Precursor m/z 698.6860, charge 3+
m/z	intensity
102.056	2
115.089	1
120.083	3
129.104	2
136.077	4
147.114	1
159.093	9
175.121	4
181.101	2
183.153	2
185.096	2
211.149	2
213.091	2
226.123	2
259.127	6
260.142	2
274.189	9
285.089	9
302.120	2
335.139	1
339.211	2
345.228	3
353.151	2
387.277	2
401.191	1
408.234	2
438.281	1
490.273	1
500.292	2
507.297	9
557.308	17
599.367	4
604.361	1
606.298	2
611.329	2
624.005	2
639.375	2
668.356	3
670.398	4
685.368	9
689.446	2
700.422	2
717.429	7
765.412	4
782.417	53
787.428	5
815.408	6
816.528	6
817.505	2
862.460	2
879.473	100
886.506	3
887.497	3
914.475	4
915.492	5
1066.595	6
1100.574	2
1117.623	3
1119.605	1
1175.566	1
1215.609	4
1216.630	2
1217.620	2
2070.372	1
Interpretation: VPLQS[Phospho]PIVWDPPQGPEVR
Certainty: 0.99
PTMs: phosphorylation on S5 | Monoisotopic mass: 2093.0347 Da | Precursor mass error: +0.7 ppm | Intensity explained: 67% | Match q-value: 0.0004 | Source protein: Coiled-coil domain-containing protein 88B (Ccdc88b, Q4QRL3) | Residues: 601-618 | Measured neutral mass: 2093.036 Da | Residues whose order the peaks leave open: V1-Q4, S5-I7, P15-E16
Fragment assignments:
mz,ion
879.473,y8
782.417,y7
557.308,y5
274.189,y2
507.297,b5-H3PO4
159.093,immonium W
685.368,y6
717.429,b7-H3PO4
815.408,b7
175.121,y1
914.475,b8
1215.609,b10
1117.623,b10-H3PO4
500.292,y4
862.460,y8-NH3
1100.574,b9
102.056,immonium E
604.361,b6-H3PO4
438.281,b4

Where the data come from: The sample was obtained from Mus musculus. Experimental condition: strain: D10.G4.1 T cell line; material: CD4+ T cells; time: 10 min; medium: RPMI 1640 with 10% fetal bovine serum and IL-2; extract: Fe-NTA phosphopeptide enrichment of tryptic digest. The digestion used trypsin. Acquisition instrument: Q Exactive HF.